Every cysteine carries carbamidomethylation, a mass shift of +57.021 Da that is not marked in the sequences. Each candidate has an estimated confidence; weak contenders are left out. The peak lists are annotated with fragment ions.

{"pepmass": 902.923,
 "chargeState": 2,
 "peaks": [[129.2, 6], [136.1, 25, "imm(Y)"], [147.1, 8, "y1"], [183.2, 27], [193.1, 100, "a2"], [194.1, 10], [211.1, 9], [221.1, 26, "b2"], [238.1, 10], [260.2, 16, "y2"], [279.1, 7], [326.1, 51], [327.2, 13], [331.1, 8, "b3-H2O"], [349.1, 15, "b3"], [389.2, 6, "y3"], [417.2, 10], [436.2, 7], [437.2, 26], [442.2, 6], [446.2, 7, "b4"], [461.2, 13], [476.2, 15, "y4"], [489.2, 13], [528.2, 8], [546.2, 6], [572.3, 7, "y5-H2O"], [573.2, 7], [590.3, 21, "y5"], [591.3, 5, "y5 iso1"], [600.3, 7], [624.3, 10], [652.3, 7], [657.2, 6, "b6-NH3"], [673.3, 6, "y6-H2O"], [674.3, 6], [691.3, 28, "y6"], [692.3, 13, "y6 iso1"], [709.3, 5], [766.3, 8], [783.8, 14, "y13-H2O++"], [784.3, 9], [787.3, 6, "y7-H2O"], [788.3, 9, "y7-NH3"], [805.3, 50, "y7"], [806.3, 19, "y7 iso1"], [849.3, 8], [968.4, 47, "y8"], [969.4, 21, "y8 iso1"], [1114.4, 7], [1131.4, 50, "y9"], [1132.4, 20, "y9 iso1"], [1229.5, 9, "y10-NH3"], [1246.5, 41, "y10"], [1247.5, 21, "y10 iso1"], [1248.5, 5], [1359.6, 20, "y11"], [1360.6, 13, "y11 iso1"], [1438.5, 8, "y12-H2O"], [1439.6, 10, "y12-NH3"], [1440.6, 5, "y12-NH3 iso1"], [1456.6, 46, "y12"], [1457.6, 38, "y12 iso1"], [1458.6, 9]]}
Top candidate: GYQPLDYYNTNSELK [high]
Formula: C81H117N19O28 | Calculated mass: 1803.8315 Da | Explained intensity: 71% | Bonds covered: 13 of 14 | Protein: Alpha-1,4 glucan phosphorylase (Tery_3694, Q10YB9) | Taxon: Trichodesmium erythraeum | Observed mass: 1803.831 Da

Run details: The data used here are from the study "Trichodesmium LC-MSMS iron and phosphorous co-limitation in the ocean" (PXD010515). Organism of origin: Trichodesmium erythraeum IMS101. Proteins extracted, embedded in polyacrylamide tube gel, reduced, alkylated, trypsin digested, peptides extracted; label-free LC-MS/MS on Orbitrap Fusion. Conditions of this sample: strain: IMS101. Protease for the digest: trypsin. Source instrument: Orbitrap Fusion. Fragments were measured at unit resolution, so match them within 0.5 m/z.